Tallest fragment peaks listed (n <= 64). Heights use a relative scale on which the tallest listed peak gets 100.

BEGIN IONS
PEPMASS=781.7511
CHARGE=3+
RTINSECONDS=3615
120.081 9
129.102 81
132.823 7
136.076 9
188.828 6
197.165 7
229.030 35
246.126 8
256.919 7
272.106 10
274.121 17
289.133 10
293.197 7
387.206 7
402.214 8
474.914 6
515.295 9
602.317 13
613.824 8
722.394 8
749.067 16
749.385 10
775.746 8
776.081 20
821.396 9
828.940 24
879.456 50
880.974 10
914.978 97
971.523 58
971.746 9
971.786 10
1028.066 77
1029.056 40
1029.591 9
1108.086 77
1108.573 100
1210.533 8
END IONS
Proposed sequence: KC[+57.0215]LIATGGTPRSLSAIDRAGAEV, high
PTMs: carbamidomethylation on C2 | Theoretical neutral mass: 2342.2376 Da | Mass error: -2.6 ppm | Explained intensity: 55% | Source protein: Apoptosis-inducing factor 1, mitochondrial (AIFM1, O95831) | Organism: Homo sapiens | Order not fixed by the main ion series: G7-D17, R18-V23
Annotated peaks: 914.978 [y_19++]; 1108.086 [y_22++]; 1028.066 [y_21++]; 971.523 [y_20++]; 879.456 [y_18++]; 828.940 [y_17++]; 776.081 [precursor-NH3+++]; 274.121 [internal-C[+57.0215]L]; 602.317 [y_6]; 272.106 [b_2-NH3]; 289.133 [b_2]; 515.295 [b_4]; 402.214 [b_3]; 246.126 [internal-C[+57.0215]L-CO]; 775.746 [precursor-H2O+++]; 387.206 [internal-C[+57.0215]LI]

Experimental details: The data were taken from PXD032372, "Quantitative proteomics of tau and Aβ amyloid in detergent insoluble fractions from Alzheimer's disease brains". Sample: Homo sapiens. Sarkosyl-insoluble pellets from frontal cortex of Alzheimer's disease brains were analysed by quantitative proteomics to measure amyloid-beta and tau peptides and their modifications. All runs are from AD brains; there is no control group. Recorded for this sample: material: frontal cortex; clinical group: Alzheimer's disease. Enzyme: Lys-N. These are HCD spectra acquired on Orbitrap Eclipse.